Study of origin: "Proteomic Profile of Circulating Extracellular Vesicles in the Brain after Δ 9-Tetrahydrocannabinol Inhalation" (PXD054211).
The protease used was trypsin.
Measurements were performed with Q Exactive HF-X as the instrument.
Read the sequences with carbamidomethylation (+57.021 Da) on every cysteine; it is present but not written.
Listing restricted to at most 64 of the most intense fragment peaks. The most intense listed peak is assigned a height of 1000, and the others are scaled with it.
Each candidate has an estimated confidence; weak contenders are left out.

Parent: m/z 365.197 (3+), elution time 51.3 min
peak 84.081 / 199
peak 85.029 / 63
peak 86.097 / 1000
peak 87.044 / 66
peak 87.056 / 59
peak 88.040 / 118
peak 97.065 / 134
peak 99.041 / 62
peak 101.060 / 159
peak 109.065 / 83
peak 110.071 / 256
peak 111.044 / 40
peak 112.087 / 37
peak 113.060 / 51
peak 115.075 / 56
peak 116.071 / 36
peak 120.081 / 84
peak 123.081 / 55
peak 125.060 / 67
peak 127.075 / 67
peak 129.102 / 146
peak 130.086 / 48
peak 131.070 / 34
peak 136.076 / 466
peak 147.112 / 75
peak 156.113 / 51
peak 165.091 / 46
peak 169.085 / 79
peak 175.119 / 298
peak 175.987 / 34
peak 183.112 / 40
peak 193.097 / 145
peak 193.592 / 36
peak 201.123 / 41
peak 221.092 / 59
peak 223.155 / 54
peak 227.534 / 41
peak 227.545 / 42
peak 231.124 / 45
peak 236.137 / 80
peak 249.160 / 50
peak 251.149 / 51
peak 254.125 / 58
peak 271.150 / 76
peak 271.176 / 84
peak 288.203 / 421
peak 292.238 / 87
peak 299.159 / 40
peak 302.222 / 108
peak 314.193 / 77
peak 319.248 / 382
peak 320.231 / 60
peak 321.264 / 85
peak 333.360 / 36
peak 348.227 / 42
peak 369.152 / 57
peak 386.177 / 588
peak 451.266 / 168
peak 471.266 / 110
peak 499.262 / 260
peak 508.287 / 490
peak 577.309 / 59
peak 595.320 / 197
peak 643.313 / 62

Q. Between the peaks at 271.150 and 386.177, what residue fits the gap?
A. Gap of 115.027 observed, consistent with residue mass 115.027 for aspartate (D).

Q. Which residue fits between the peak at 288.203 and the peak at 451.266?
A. The separation is 163.063, consistent with tyrosine (Y) at residue mass 163.063.

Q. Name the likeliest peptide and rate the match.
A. NRDLSGYIR
Certainty: confident, 99%

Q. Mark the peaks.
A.
175.119  y1
288.203  y2
451.266  y3
508.287  y4
595.320  y5
271.150  b2
386.177  b3
193.592  b3++
499.262  b4
643.313  b6
271.176  y2-NH3
577.309  y5-H2O
254.125  b2-NH3
127.075  b2-H2O++
369.152  b3-NH3
87.056  a1
471.266  a4
183.112  internal-LS-H2O
193.097  internal-GY-CO
201.123  internal-LS
221.092  internal-GY
86.097  imm L/I
88.040  imm D
112.087  imm R-NH3
136.076  imm Y

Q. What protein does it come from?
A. Lysozyme C-1 (Lyz1, P00697), residues 136 to 144; it is shared, with other genes numbering 2.